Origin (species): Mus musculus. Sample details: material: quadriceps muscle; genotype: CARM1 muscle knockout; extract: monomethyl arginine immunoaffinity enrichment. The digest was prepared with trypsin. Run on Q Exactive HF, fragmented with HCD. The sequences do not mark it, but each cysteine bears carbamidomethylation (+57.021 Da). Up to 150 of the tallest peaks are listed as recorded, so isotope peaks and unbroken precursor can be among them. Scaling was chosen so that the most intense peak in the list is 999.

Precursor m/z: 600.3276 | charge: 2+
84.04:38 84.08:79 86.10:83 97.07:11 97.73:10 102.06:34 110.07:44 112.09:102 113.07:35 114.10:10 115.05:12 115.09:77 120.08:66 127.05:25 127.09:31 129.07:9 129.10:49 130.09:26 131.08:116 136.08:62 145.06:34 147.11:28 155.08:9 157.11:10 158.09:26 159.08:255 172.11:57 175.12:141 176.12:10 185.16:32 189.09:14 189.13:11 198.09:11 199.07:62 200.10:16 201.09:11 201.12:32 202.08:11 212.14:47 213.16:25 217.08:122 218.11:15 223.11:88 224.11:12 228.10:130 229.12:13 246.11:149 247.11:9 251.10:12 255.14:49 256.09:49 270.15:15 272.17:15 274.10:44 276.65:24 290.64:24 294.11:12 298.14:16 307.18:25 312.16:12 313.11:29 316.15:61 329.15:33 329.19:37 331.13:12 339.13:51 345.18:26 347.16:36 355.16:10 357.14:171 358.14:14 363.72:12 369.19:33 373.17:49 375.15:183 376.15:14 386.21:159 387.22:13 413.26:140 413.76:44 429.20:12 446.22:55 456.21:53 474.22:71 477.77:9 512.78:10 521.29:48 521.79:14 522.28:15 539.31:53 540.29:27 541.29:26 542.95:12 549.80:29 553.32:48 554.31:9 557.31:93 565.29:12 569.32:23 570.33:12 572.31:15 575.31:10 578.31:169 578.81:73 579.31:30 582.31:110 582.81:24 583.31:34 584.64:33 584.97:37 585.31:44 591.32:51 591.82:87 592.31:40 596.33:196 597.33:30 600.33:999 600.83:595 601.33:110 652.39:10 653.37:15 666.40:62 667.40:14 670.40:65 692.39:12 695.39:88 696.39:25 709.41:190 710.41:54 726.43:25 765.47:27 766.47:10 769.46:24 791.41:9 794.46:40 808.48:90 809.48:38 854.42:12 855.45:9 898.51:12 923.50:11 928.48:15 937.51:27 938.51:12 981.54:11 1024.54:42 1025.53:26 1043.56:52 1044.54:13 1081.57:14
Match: TGSEVIGR[Methyl]GGPR (confidence 90%)
PTMs: methylation on R8
Theoretical neutral mass: 1198.6418 Da
Bonds covered: 10 of 11
From protein: TRIO and F-actin-binding protein (Triobp, Q99KW3)
Location: 1572-1583
Taxon: Mus musculus
Order not shown by the fragments: G7-R8
Fragment annotation:
175.12: y1
272.17: y2
329.19: y3
386.21: y4
307.18: y6²⁺
726.43: y7
363.72: y7²⁺
413.26: y8²⁺
477.77: y9²⁺
521.29: y10²⁺
549.80: y11²⁺
159.08: b2
246.11: b3
375.15: b4
474.22: b5
928.48: b10
1025.53: b11
157.11: y1-H2O
158.09: y1-NH3
255.14: y2-NH3
312.16: y3-NH3
369.19: y4-NH3
539.31: y5-NH3
596.33: y6-NH3
709.41: y7-NH3
808.48: y8-NH3
937.51: y9-NH3
512.78: y10-NH3²⁺
1081.57: y11-NH3
228.10: b3-H2O
357.14: b4-H2O
456.21: b5-H2O
131.08: a2
218.11: a3
347.16: a4
446.22: a5
591.32: p-H2O²⁺
591.82: p-NH3²⁺
600.33: p²⁺
115.05: int(GG)
127.05: int(GS-H2O)
127.09: int(GP-CO)
145.06: int(GS)
155.08: int(GP)
185.16: int(VI-CO)
189.09: int(SE-CO)
199.07: int(SE-H2O)
201.12: int(EV-CO)
213.16: int(VI)
217.08: int(SE)
229.12: int(EV)
256.09: int(GSE-H2O)
274.10: int(GSE)
298.14: int(SEV-H2O)
316.15: int(SEV)
373.17: int(GSEV)
84.04: E-H2O immonium
86.10: L/I immonium
102.06: E immonium
112.09: R-NH3 immonium
176.12: y1 13C
247.11: b3 13C
358.14: b4-H2O 13C
376.15: b4 13C
387.22: y4 13C
413.76: y8²⁺ 13C
521.79: y10²⁺ 13C
592.31: p-NH3²⁺ 13C
597.33: y6-NH3 13C
600.83: p²⁺ 13C
601.33: p²⁺ 13C2
710.41: y7-NH3 13C
809.48: y8-NH3 13C
938.51: y9-NH3 13C